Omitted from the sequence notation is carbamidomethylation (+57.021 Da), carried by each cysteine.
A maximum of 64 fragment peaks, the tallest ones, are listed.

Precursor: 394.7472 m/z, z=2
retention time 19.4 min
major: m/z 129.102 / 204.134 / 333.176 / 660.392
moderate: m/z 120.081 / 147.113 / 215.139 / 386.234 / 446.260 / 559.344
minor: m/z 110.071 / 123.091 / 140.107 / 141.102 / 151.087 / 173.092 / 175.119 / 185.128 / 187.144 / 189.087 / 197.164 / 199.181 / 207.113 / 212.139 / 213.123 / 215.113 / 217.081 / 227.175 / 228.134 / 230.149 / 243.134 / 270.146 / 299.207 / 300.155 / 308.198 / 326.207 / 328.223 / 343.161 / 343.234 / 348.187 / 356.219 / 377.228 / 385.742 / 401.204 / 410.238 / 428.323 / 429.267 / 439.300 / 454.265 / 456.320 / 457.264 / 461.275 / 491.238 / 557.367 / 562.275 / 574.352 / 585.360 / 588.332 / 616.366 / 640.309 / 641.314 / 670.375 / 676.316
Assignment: KTLIEGK
P(correct): 0.99
Molecular formula: C35H65N9O11
Theoretical neutral mass: 787.4804 Da
Intensity explained: 83%
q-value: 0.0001
From protein: Prolow-density lipoprotein receptor-related protein 1 (LRP1, Q07954)
Protein positions: 640-646
Species: Homo sapiens
Order not shown by the fragments: none
Marked peaks: 129.10 is y1-H2O | 147.11 is y1 | 187.14 is internal TL-CO | 199.18 is internal LI-CO | 204.13 is y2 | 212.14 is b2-H2O | 213.12 is b2-NH3 | 215.14 is internal TL | 227.18 is internal LI | 230.15 is b2 | 243.13 is internal IE | 300.16 is internal IEG | 326.21 is b3-NH3 | 328.22 is internal TLI | 333.18 is y3 | 343.23 is b3 | 356.22 is internal LIE | 385.74 is prec-H2O++ | 386.23 is prec-NH3++ | 428.32 is a4 | 446.26 is y4 | 456.32 is b4 | 457.26 is internal TLIE | 557.37 is a5 | 559.34 is y5 | 585.36 is b5 | 660.39 is y6

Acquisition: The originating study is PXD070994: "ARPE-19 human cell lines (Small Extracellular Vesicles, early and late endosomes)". organism=Homo sapiens. Sample conditions: strain: ARPE-19; material: late endosomes; genotype: wild type. The peptides come from proteins digested with trypsin. The data come from Q Exactive HF.